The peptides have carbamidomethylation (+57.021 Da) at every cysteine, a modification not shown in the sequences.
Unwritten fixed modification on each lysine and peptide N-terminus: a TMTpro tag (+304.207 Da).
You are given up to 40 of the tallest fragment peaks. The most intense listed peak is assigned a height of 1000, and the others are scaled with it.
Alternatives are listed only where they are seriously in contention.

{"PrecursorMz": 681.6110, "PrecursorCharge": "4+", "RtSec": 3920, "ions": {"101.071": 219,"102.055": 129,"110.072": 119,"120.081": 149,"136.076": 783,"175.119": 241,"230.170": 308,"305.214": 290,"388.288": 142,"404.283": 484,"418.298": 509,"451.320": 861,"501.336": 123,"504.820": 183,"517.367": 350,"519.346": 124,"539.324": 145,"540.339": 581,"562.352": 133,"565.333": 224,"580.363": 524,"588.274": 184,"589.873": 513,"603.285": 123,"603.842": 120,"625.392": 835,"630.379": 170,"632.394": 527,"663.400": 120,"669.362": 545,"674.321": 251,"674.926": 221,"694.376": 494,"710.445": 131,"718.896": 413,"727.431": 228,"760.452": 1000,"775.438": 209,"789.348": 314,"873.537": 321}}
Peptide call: DKGVAVAVASAEDIDAANNER, probability 90%
Formula: C102[13C]14H193N29[15N]4O41; Calculated mass: 2722.4383 Da; Error: -8.6 ppm; Share of listed intensity explained: 29%; Bonds covered: 10 of 20
Peak assignments:
  625.392 b7++
  540.339 b5++
  589.873 b6++
  789.348 y7
  305.214 intact tag
  674.321 y6
  175.119 y1
  674.926 b8++
  504.820 b4++
  710.445 b9++
  102.055 imm(E)
  603.285 y5
Probable co-eluting peptide: VIDQIQSNNFEK [z=3] - y1 451.320, b2 517.367, y2 580.363, b3 632.394, y3 727.431, b4 760.452, b5 873.537

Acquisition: Taxonomy: Arabidopsis thaliana. Conditions of this sample: material: seedlings; medium: MS solid medium. The proteins underwent trypsin digestion. Peptides were fragmented with HCD and the spectra were recorded on Q Exactive HF.